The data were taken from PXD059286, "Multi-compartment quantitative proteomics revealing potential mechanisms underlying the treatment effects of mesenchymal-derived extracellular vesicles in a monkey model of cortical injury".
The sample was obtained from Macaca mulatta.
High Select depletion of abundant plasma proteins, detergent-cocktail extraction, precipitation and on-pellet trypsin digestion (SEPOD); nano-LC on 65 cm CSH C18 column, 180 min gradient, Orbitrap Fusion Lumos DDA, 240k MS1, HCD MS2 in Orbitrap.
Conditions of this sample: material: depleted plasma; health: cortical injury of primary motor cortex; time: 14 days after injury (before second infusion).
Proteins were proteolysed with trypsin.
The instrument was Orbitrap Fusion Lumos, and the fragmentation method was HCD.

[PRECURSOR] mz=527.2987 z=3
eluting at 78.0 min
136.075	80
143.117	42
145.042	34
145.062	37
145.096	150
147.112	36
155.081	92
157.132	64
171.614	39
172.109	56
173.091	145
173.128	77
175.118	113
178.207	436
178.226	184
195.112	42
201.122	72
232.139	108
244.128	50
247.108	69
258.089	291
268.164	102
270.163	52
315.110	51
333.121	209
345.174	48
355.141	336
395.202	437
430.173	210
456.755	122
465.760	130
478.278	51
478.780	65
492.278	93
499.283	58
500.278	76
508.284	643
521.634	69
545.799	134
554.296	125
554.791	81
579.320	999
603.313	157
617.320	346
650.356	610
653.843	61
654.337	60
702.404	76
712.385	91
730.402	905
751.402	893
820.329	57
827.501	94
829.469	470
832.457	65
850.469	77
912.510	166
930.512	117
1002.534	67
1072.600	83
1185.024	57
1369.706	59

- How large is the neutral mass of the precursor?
  The neutral mass is 1578.874 Da, from (m/z − 1.00728) × 3.

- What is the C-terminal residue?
  Arginine, symbol R.

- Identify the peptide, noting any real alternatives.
  KSGLSSGLVTAALYGR (99%)

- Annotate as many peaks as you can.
  imm. Y at 136.08, internal TA-CO at 145.10, internal TA-H2O at 155.08, internal TA at 173.09, internal LS-CO at 173.13, y1 at 175.12, internal LS at 201.12, y2 at 232.14, internal TAA at 244.13, internal SGLS at 345.17, y3 at 395.20, b10-H2O++ at 456.76, b10++ at 465.76, b11-H2O++ at 492.28, y4 at 508.28, y11-NH3++ at 545.80, y5 at 579.32, b7 at 617.32, y6 at 650.36, a8 at 702.40, b8-H2O at 712.39, b8 at 730.40, y7 at 751.40, b9 at 829.47, y8-H2O at 832.46, y8 at 850.47, b10-H2O at 912.51, b10 at 930.51, b12 at 1072.60

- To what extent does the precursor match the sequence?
  Compared with the calculated m/z (527.2983), the error amounts to +0.8 ppm.